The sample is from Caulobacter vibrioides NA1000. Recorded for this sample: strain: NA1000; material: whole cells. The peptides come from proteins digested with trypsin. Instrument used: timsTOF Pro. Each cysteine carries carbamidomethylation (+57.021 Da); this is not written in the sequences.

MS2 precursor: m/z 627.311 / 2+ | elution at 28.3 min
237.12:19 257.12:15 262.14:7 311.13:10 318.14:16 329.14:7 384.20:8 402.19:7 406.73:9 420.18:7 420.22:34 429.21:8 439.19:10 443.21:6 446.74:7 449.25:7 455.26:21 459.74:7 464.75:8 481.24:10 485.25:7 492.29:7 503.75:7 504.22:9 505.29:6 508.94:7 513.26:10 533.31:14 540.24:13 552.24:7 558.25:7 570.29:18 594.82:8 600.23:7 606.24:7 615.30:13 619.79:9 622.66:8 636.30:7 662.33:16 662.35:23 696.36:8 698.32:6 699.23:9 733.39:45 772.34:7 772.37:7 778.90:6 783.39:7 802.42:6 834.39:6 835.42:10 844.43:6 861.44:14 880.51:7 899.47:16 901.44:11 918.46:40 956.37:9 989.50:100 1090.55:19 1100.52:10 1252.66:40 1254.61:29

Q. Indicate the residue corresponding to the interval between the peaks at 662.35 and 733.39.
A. Here the gap is 71.04, a match for alanine (A) with its residue mass of 71.04.

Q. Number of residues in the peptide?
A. A total of 11 residues.

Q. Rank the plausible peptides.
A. YTAGQAEIWSK, almost certain, 99%

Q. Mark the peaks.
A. 420.22 = y3 | 533.31 = y4 | 662.35 = y5 | 733.39 = y6 | 861.44 = y7 | 918.46 = y8 | 459.74 = y8^2 | 989.50 = y9 | 1090.55 = y10 | 834.39 = b8 | 844.43 = y7-NH3 | 901.44 = y8-NH3 | 318.14 = b3-H2O | 504.22 = b5-NH3 | 237.12 = a2 | 311.13 = int(QAE-H2O) | 329.14 = int(QAE)

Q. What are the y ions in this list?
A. y3, y4, y5, y6, y7, y8, y9 and y10.

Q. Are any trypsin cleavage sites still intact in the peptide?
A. Missed cleavages: none.

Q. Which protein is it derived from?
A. Periplasmic protein (CCNA_00023, A0A0H3C5S3), residues 80 to 90.

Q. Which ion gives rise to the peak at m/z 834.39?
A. m/z 834.39 is due to b8, that is, the first 8 residues (YTAGQAEI), charge 1+.